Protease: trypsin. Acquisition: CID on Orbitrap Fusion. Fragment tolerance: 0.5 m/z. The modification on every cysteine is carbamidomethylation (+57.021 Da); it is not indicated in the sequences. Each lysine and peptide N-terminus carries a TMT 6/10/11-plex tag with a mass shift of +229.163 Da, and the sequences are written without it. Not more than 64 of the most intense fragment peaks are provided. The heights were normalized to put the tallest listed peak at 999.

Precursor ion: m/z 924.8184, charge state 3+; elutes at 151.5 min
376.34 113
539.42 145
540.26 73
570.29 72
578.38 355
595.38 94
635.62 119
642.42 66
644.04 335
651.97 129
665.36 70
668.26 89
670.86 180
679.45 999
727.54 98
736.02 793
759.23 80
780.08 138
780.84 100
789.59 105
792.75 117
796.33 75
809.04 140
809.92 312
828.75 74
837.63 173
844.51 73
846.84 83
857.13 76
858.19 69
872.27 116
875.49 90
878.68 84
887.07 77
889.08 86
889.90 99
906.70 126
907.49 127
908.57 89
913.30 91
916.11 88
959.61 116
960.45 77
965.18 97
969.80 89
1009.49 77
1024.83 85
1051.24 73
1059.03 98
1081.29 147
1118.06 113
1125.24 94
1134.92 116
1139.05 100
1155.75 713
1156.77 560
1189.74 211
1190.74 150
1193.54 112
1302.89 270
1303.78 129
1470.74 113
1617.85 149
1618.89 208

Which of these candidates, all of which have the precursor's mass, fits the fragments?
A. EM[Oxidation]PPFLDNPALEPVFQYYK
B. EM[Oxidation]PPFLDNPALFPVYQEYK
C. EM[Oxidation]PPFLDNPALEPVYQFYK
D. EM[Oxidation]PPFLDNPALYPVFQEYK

Pick B, EM[Oxidation]PPFLDNPALFPVYQEYK.

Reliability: 99%
Annotation:
679.45 → b10 2+
736.02 → b11 2+
1155.75 → y7
1156.77 → y7 iso1
578.38 → y7 2+
644.04 → b9 2+
1302.89 → y8
1189.74 → b8
1190.74 → b8 iso1
1617.85 → b12
539.42 → y2
1303.78 → y8 iso1
651.97 → y8 2+
792.75 → y11 2+
959.61 → y5
376.34 → y1
1470.74 → b11
1125.24 → y17-H2O 2+
668.26 → y3
796.33 → y4